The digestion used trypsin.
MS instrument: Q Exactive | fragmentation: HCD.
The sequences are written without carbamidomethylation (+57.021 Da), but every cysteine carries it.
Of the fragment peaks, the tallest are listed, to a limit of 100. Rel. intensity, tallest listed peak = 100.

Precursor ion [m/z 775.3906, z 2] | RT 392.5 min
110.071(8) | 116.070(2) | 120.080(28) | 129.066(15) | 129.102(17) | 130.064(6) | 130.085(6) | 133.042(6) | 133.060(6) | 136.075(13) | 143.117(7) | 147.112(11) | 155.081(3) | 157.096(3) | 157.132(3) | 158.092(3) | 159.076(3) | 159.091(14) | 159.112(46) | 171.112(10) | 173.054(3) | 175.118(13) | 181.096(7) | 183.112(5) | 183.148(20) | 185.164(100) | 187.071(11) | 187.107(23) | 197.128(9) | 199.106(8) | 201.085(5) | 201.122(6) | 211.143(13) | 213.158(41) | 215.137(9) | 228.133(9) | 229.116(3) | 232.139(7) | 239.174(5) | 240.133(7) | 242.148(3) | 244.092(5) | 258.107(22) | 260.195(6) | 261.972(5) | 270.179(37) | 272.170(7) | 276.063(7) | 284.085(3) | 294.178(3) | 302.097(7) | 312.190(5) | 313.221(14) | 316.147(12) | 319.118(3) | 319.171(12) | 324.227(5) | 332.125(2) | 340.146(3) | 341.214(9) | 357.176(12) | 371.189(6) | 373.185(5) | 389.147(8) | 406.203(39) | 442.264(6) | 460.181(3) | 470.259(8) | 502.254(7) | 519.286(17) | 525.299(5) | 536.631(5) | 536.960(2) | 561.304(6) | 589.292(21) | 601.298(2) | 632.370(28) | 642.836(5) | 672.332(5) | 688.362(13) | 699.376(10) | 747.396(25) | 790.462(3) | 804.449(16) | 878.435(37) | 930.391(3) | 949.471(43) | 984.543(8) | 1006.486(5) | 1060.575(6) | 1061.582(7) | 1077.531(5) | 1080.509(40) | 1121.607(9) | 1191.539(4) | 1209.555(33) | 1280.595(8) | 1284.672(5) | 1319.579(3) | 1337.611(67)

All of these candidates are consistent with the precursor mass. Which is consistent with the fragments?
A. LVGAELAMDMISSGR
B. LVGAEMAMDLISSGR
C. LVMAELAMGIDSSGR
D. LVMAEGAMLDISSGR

It is B, LVGAEMAMDLISSGR. Looking at matched b and y ions, we get 13 for A, 19 for B, 7 for C and 13 for D.

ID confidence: 99%
Matched peaks: internal-GA 129.07 | internal-VG-CO 129.10 | internal-VG 157.10 | y1-NH3 158.09 | y1 175.12 | internal-IS-H2O 183.11 | a2 185.16 | internal-AE 201.09 | internal-IS 201.12 | b2 213.16 | internal-VGA 228.13 | internal-DL 229.12 | y2 232.14 | internal-GAE 258.11 | b3 270.18 | a4 313.22 | y3 319.17 | internal-AEM 332.13 | b4 341.21 | internal-VGAE 357.18 | internal-GAEM 389.15 | y4 406.20 | a5 442.26 | b5 470.26 | y5-NH3 502.25 | y5 519.29 | b6 601.30 | y6 632.37 | b7 672.33 | y7 747.40 | y8 878.44 | y9 949.47 | y10 1080.51 | y11-H2O 1191.54 | y11 1209.56 | y12 1280.60 | y13 1337.61